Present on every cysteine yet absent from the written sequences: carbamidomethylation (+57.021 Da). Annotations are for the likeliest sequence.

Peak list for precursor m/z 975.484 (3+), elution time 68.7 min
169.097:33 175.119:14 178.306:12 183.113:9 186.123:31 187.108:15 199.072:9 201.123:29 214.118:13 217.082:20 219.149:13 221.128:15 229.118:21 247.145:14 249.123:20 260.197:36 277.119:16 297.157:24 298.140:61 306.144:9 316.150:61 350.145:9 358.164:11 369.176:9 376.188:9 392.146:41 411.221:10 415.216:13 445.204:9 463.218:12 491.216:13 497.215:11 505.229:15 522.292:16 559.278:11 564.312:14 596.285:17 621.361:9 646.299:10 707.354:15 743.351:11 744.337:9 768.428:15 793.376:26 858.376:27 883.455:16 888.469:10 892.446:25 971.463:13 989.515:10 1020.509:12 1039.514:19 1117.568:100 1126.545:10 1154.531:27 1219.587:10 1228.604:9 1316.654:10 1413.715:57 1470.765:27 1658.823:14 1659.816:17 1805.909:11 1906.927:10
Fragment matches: 260.197: y2, 522.292: y4, 621.361: y5, 768.428: y6, 883.455: y7, 1020.509: y8, 1117.568: y9, 1316.654: y11, 1413.715: y12, 707.354: y12^2, 1658.823: y15, 1906.927: y17, 187.108: b2, 316.150: b3, 415.216: b4, 1228.604: y10-NH3, 169.097: b2-H2O, 298.140: b3-H2O, 183.113: internal-VT-H2O, 199.072: internal-SE-H2O, 201.123: internal-VT, 217.082: internal-SE, 219.149: internal-VF-CO, 221.128: internal-TF-CO, 229.118: internal-EV, 247.145: internal-VF, 249.123: internal-TF, 277.119: internal-FE, 297.157: internal-PAQ, 306.144: internal-TFG, 350.145: internal-PHD, 358.164: internal-EDL, 376.188: internal-EVF, 392.146: internal-FED, 463.218: internal-SEVF, 491.216: internal-VFED, 497.215: internal-PHDF, 505.229: internal-EVFE, 596.285: internal-PHDFV, 743.351: internal-PHDFVF, 1659.816: y15 isotope
Proposed sequence: VSEVFEDLVTFGSTPAQPHDFVFDLK
How sure: secure
Molecular formula: C136H198N30O42
Calculated mass: 2923.4280 Da
Cleavages seen: 14 of 25
Neutral mass: 2923.430 Da
Stretches of unproven order: V1-S2, F5-V9, T10-F11, G12-T14, A16-Q17, F23-D24, L25-K26

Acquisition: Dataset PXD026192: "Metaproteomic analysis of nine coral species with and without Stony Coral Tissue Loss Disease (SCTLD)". The sample: organism: Meandrina meandrites; material: coral nubbin (tissue with skeleton). Peptides were generated by digestion with trypsin. Mass spectrometer: Orbitrap Fusion Lumos.